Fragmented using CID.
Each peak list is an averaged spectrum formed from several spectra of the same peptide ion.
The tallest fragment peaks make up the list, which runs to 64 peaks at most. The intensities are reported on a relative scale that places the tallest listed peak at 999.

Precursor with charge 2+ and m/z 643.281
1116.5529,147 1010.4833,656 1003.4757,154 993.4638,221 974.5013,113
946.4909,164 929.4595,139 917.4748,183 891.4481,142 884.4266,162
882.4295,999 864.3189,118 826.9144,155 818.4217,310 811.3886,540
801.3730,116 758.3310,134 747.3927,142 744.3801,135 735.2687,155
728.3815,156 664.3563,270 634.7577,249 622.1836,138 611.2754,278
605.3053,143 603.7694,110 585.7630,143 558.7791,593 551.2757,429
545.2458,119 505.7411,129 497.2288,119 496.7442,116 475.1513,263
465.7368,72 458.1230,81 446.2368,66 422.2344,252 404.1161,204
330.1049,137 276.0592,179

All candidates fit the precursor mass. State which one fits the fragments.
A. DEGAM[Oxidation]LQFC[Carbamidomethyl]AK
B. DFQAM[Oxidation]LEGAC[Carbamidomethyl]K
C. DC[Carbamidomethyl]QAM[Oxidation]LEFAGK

C, that is, DC[Carbamidomethyl]QAM[Oxidation]LEFAGK.

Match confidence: 0.99
Peak identities: y4 422.2344, y5 +E 551.2757, y6 +L 664.3563, y7 +M[Oxidation] 811.3886, y8 +A 882.4295, y9 +Q 1010.4833, y9(2+) 505.7411, y10(2+) +C[Carbamidomethyl] 585.7630, b2 +DC[Carbamidomethyl] 276.0592, b3 +Q 404.1161, b4 +A 475.1513, b5 +M[Oxidation] 622.1836, b6 +L 735.2687, b7 +E 864.3189, y7-64 747.3927, y8-64 818.4217, y9-64 946.4909, y9-17 993.4638, y9-18(2+) 496.7442, y9-17(2+) 497.2288, b4-17 458.1230, parent-64(2+) 611.2754, parent-17(2+) 634.7577